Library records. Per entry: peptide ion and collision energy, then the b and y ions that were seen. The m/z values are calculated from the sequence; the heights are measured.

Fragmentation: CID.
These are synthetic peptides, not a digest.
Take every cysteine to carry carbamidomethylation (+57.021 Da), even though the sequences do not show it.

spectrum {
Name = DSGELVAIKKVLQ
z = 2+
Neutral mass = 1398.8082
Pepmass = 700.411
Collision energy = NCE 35
      m/z    height assignment
=============================
   203.07         6        b2
   260.09       146        b3
   260.16       146        y2
   359.23        29        y3
   389.13       197        b4
   400.27        46    y7(2+)
   449.81        48    y8(2+)
   457.25        42    b9(2+)
   487.32       231        y4
   502.21       280        b5
   506.35       243    y9(2+)
   521.30        15   b10(2+)
   570.83       130   b11(2+)
   570.87       130   y10(2+)
   599.38       125   y11(2+)
   601.28       296        b6
   615.42       513        y5
   627.38       441   b12(2+)
   642.90       864   y12(2+)
   672.32       327        b7
   728.50       388        y6
   785.40       154        b8
   799.54      1000        y7
   898.61       484        y8
   913.50        26        b9
  1011.69       156        y9
  1041.59       116       b10
  1140.66       319       b11
  1140.74       319       y10
  1197.76        12       y11
  1253.75       253       b12
}

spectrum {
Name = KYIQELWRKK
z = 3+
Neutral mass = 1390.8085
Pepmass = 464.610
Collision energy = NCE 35
      m/z    height assignment
=============================
   138.11         1    y2(2+)
   147.11        18        y1
   203.13         1    b3(2+)
   216.16         1    y3(2+)
   267.16         1    b4(2+)
   275.21        27        y2
   292.17         6        b2
   309.20         9    y4(2+)
   331.68         3    b5(2+)
   365.74       111    y5(2+)
   388.22        10    b6(2+)
   405.25        11        b3
   430.26         7    y6(2+)
   431.31        13        y3
   494.29        21    y7(2+)
   533.31         8        b4
   550.83       229    y8(2+)
   559.31        15    b8(2+)
   617.39        48        y4
   623.36       274    b9(2+)
   632.36      1000    y9(2+)
   662.35        33        b5
   730.47        11        y5
   775.43         4        b6
   859.51        10        y6
   961.51         1        b7
   987.57         4        y7
  1100.66         2        y8
  1117.62        14        b8
}

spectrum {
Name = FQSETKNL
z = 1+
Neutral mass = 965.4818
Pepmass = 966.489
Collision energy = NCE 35
      m/z    height assignment
=============================
   276.13        41        b2
   363.17        46        b3
   374.24       161        y3
   475.29       337        y4
   492.21       166        b4
   593.26       295        b5
   604.33        63        y5
   691.36       510        y6
   721.35       548        b6
   819.42        21        y7
   835.39      1000        b7
}

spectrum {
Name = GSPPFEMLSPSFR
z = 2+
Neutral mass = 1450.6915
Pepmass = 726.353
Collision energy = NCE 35
      m/z    height assignment
=============================
   242.11         2        b3
   322.19         1        y2
   339.17         1        b4
   409.22         3        y3
   483.74         1    y8(2+)
   486.23         3        b5
   506.27        79        y4
   557.27         1    y9(2+)
   593.30        75        y5
   605.80         1   y10(2+)
   615.28        17        b6
   654.33      1000   y11(2+)
   697.84        11   y12(2+)
   706.39        28        y6
   746.32        15        b7
   837.43        24        y7
   859.40        58        b8
   946.43        52        b9
   966.47         9        y8
  1043.49         1       b10
  1113.54         4        y9
  1130.52         1       b11
  1210.59        23       y10
  1277.59         5       b12
  1307.65         3       y11
}

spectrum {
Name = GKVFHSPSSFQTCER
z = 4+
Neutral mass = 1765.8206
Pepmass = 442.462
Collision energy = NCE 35
      m/z    height assignment
=============================
   143.10        16    b3(2+)
   152.58         3    y2(2+)
   175.12        65        y1
   186.12       164        b2
   219.46         7    b6(3+)
   232.60        28    y3(2+)
   283.12        99    y4(2+)
   285.16       151    b5(2+)
   285.19       151        b3
   304.16       121        y2
   328.68       632    b6(2+)
   347.15       166    y5(2+)
   358.85        17   b10(3+)
   377.21        24    b7(2+)
   401.54       777   b11(3+)
   420.69       179    y6(2+)
   420.72       179    b8(2+)
   432.26        67        b4
   445.86        27   y11(3+)
   464.19       638        y3
   464.20       638    y7(2+)
   464.24       638    b9(2+)
   531.58        38   b14(3+)
   537.77       578   b10(2+)
   556.25        77    y9(2+)
   565.24      1000        y4
   569.32       204        b5
   570.61       123   y14(3+)
   599.76        33   y10(2+)
   601.80       274   b11(2+)
   652.33        34   b12(2+)
   656.35        79        b6
   668.29         4   y11(2+)
   693.30        42        y5
   753.40         6        b7
   791.36         2   y13(2+)
   840.37         1        y6
   840.44         1        b8
   855.41         2   y14(2+)
   927.40         4        y7
   927.47         4        b9
  1014.43         3        y8
}

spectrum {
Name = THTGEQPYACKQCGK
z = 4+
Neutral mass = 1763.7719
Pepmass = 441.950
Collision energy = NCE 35
      m/z    height assignment
=============================
   147.11         3        y1
   199.10         2    b4(2+)
   204.13         3        y2
   239.11        71        b2
   246.62         2    y4(2+)
   260.79         3    y6(3+)
   263.62        49    b5(2+)
   284.47         1    y7(3+)
   327.65       538    b6(2+)
   338.82         2    y8(3+)
   340.16        14        b3
   364.16        13        y3
   371.17       463    y9(3+)
   376.17        16    b7(2+)
   390.68        11    y6(2+)
   397.18        19        b4
   413.86        29   y10(3+)
   425.19        24   b11(3+)
   426.20       101    y7(2+)
   457.70        13    b8(2+)
   492.22         2        y4
   493.22         3    b9(2+)
   507.73        81    y8(2+)
   521.22         2   b13(3+)
   526.23       116        b5
   540.23         7   b14(3+)
   555.25        60   y14(3+)
   556.25      1000    y9(2+)
   620.28        29   y10(2+)
   620.32        29        y5
   637.29         9   b11(2+)
   654.28       118        b6
   684.81         5   y11(2+)
   713.32         3   y12(2+)
   751.34         1        b7
   780.35         1        y6
   914.40         1        b8
}

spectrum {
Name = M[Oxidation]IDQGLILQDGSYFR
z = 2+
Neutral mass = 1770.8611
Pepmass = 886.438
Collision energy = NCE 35
      m/z    height assignment
=============================
   261.13        12        b2
   322.19        43        y2
   376.15        72        b3
   485.25        81        y3
   493.24         1    y8(2+)
   504.21        52        b4
   549.78         1    y9(2+)
   561.23        38        b5
   572.28        61        y4
   606.32         1   y10(2+)
   629.30       251        y5
   634.84         3   y11(2+)
   674.32       160        b6
   698.86        24   y12(2+)
   744.33       372        y6
   756.38        43   y13(2+)
   787.40       372        b7
   812.92         4   y14(2+)
   872.39       476        y7
   900.49       110        b8
   985.47      1000        y8
  1028.54       153        b9
  1098.56       502        y9
  1143.57        96       b10
  1200.59        29       b11
  1211.64        85       y10
  1268.66       240       y11
  1287.62        44       b12
  1396.72        82       y12
  1450.69        32       b13
  1511.75       128       y13
  1597.76        43       b14
  1624.83         5       y14
}

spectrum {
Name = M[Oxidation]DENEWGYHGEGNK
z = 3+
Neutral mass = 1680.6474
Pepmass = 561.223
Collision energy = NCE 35
      m/z    height assignment
=============================
   252.62         1    y5(2+)
   261.16         7        y2
   263.07       183        b2
   318.18        77        y3
   321.15       180    y6(2+)
   392.11       152        b3
   402.69       100    y7(2+)
   431.20      1000    y8(2+)
   447.22        20        y4
   504.24       236        y5
   506.16        68        b4
   524.24       707    y9(2+)
   588.76       193   y10(2+)
   589.71        94    b9(2+)
   618.22        62   b10(2+)
   635.20       192        b5
   641.30       133        y6
   645.78       861   y11(2+)
   682.75        56   b11(2+)
   710.30       956   y12(2+)
   711.26       129   b12(2+)
   767.81       650   y13(2+)
   768.28       650   b13(2+)
   804.36        50        y7
   821.28        34        b6
   861.38       117        y8
   878.30        22        b7
  1041.36         8        b8
  1047.46        32        y9
  1176.51         5       y10
  1178.42         2        b9
  1290.55         1       y11
  1421.51         1       b12
}

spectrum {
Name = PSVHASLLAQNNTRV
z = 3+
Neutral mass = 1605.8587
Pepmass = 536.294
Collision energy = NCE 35
      m/z    height assignment
=============================
   185.09        14        b2
   211.11        11    b4(2+)
   245.14         7    y4(2+)
   246.63        12    b5(2+)
   274.19        80        y2
   284.16         9        b3
   290.15        44    b6(2+)
   302.16        42    y5(2+)
   346.69       185    b7(2+)
   366.19       189    y6(2+)
   375.24       134        y3
   401.71       270    y7(2+)
   403.23       458    b8(2+)
   421.22        85        b4
   438.75       416    b9(2+)
   458.25       136    y8(2+)
   489.28       541        y4
   492.26       128        b5
   502.78      1000   b10(2+)
   514.80       100    y9(2+)
   558.31        23   y10(2+)
   559.80       368   b11(2+)
   579.29        52        b6
   593.83        31   y11(2+)
   603.32       737        y5
   616.82        83   b12(2+)
   662.36        31   y12(2+)
   667.35        74   b13(2+)
   692.37       241        b7
   711.89        23   y13(2+)
   731.38       438        y6
   745.40       210   b14(2+)
   755.41        23   y14(2+)
   802.42       271        y7
   805.46       324        b8
   876.49       210        b9
   915.50        31        y8
  1004.55        33       b10
  1028.58         4        y9
  1115.62         3       y10
  1118.60         2       b11
  1186.65         1       y11
}